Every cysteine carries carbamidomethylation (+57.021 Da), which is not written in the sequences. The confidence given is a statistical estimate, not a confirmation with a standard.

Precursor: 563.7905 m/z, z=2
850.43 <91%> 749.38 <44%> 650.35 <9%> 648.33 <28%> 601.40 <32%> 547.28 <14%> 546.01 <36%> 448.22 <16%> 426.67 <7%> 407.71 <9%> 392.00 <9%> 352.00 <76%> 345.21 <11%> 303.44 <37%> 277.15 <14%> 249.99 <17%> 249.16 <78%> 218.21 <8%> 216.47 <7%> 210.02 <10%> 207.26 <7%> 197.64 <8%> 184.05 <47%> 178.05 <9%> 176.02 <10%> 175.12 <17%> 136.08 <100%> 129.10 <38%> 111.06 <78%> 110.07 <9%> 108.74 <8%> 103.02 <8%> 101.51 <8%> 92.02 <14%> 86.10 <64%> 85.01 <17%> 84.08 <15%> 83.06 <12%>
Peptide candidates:
  LYTTTVSGER - 0.99
Precursor mass error: -0.1 ppm
Bonds covered: 6 of 9
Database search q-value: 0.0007
Observed mass: 1125.566 Da
Order not fixed by the main ion series: L1-Y2, S7-E9
Fragment ions: L/I immonium at 86.10, Y immonium at 136.08, y1+ at 175.12, a2+ at 249.16, b2+ at 277.15, y4+ at 448.22, y5+ at 547.28, y6+ at 648.33, y7+ at 749.38, y8+ at 850.43

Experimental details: Species sampled: Drosophila virilis. Conditions of this sample: treatment: FLAG pull-down of MSL2vir-FLAG; extract: anti-FLAG affinity purification, on-bead tryptic digest. Peptides were produced with trypsin as the protease. Fragmentation was carried out by HCD, with Q Exactive HF as the instrument.